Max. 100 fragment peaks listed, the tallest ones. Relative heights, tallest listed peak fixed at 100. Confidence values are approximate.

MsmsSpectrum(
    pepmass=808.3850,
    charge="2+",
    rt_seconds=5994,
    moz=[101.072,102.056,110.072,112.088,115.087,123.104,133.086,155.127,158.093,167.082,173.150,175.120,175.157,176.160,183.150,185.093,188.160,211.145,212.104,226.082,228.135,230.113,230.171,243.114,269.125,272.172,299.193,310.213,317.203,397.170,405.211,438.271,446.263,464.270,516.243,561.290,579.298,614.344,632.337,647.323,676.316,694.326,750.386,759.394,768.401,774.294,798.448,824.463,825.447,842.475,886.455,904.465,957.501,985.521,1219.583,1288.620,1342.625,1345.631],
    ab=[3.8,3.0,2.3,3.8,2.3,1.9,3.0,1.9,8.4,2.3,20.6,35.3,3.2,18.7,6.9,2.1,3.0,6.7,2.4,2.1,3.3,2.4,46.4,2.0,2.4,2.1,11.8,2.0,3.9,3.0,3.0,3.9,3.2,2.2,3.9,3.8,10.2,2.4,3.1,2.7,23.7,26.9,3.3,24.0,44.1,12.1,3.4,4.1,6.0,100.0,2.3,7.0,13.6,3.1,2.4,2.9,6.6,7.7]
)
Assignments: 842.475 = y7, 230.171 = cleaved tag, 175.120 = y1, 759.394 = prec-H3PO4++, 676.316 = b4-H3PO4, 957.501 = y8, 774.294 = b4, 158.093 = y1-NH3, 183.150 = int PI-CO, 211.145 = int PI, 825.447 = y7-NH3, 824.463 = y7-H2O, 438.271 = int PIVQ, 516.243 = a2, 101.072 = Imm-Q, 561.290 = b3-H3PO4, 112.088 = Imm-R-NH3, 228.135 = int VQ, 446.263 = b2-H3PO4, 985.521 = b7-H3PO4, 632.337 = y5, 405.211 = y3, 397.170 = b1, 102.056 = Imm-E, 212.104 = int QT-H2O, 230.113 = int QT, 886.455 = b6-H3PO4, 310.213 = int PIV
Best match: (tmt)-S(ph)FDDPIVQTER
Conf.: secure
Modified residues: a TMT 6/10/11-plex tag on the N-terminus and phosphorylation on S1
Matched intensity: 62%
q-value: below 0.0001
From protein: Heat shock 70 kDa protein 4L (Hspa4l, P48722)
Location: 74-84
Taxon: Mus musculus
Measured neutral mass: 1614.755 Da

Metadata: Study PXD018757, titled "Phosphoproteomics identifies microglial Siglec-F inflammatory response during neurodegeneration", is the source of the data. The sample material stems from Mus musculus. The digestion used trypsin. The spectra were recorded with HCD fragmentation.